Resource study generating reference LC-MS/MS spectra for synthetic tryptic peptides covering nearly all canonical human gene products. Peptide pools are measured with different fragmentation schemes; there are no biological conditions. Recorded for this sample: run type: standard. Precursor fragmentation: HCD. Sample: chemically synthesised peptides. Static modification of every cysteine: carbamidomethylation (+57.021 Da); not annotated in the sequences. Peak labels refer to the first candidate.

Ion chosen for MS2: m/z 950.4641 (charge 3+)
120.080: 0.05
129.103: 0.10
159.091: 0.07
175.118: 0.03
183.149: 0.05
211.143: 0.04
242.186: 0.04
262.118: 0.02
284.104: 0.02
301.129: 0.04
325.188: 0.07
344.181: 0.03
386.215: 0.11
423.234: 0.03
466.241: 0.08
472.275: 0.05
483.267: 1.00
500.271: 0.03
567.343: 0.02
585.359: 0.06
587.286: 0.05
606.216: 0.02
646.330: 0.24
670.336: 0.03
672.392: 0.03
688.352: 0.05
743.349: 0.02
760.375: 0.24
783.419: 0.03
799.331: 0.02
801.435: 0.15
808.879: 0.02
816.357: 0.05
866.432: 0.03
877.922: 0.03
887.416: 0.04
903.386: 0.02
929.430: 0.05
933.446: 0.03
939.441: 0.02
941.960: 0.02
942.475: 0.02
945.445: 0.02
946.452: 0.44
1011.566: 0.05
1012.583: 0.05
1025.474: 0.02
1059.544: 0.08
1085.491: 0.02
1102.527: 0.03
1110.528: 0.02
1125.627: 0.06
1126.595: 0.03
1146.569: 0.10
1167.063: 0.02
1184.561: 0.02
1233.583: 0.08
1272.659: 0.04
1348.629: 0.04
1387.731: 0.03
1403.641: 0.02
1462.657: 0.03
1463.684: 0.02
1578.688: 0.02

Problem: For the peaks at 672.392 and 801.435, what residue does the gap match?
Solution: The residue matching the gap of 129.043 is glutamate (E), residue mass 129.043.

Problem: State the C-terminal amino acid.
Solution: It is arginine (R).

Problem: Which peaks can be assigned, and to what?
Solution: 120.080: F immonium, 159.091: W immonium, 175.118: y1, 183.149: internal PI-CO, 211.143: internal PI, 242.186: b2, 262.118: internal NF, 301.129: internal WN, 325.188: internal PIN, 344.181: internal TEI, 386.215: y3, 466.241: y4-NH3, 472.275: b4, 483.267: y4, 567.343: b5-H2O, 585.359: b5, 587.286: internal PINFD, 646.330: y5, 672.392: b6, 743.349: y6-NH3, 760.375: y6, 783.419: b7-H2O, 801.435: b7, 887.416: b16-NH3^2+, 929.430: y7-NH3, 946.452: y7, 1011.566: b9, 1059.544: y8, 1102.527: b19^2+, 1146.569: y9, 1348.629: y11, 1462.657: y12

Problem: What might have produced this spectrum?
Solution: IKTEISEPINFDNDSSIWNYPPNR - 99%